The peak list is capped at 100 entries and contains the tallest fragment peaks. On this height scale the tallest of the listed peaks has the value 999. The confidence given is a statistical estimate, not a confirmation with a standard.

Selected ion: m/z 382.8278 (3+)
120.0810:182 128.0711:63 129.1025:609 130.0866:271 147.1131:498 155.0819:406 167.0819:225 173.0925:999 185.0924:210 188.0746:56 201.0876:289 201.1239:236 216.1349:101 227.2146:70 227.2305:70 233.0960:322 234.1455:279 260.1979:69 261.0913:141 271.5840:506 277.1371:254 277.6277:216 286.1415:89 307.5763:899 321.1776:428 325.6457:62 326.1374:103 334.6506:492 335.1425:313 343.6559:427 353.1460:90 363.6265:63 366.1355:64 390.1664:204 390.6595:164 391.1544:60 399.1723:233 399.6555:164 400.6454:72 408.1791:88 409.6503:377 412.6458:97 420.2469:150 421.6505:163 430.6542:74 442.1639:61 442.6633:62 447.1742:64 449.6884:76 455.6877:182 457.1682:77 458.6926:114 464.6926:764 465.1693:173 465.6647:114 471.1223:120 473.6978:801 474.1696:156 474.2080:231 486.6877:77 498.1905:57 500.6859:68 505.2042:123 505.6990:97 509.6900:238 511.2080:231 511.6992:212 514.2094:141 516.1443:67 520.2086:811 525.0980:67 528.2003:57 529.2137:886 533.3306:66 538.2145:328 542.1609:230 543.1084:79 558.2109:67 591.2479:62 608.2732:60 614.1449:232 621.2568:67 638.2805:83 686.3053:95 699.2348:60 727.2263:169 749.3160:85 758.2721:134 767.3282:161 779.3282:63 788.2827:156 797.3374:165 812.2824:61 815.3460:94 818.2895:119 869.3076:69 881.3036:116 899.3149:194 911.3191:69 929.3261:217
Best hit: AEMEDLVSSK with a calcium ion in place of two protons (+37.947 Da); the site is not settled (confidence 0.90)
Observed mass: 1145.462 Da
Annotated peaks:
147.11  y1
234.15  y2
321.18  y3
420.25  y4
533.33  y5
686.31  y6
343.66  y6^2
815.35  y7
408.18  y7^2
473.70  y8^2
538.21  y9^2
201.09  b2
614.14  b5
727.23  b6
129.10  y1-18
130.09  y1-17
216.13  y2-18
334.65  y6-18^2
335.14  y6-17^2
797.34  y7-18
399.17  y7-18^2
464.69  y8-18^2
529.21  y9-18^2
173.09  a2
699.23  a6
233.10  int. EM-28
261.09  int. EM
366.14  int. D[Cation:Ca]LV
543.11  int. EMED[Cation:Ca]

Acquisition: The sample comes from Danio rerio. The digestion used trypsin. Fragment ions were generated by HCD.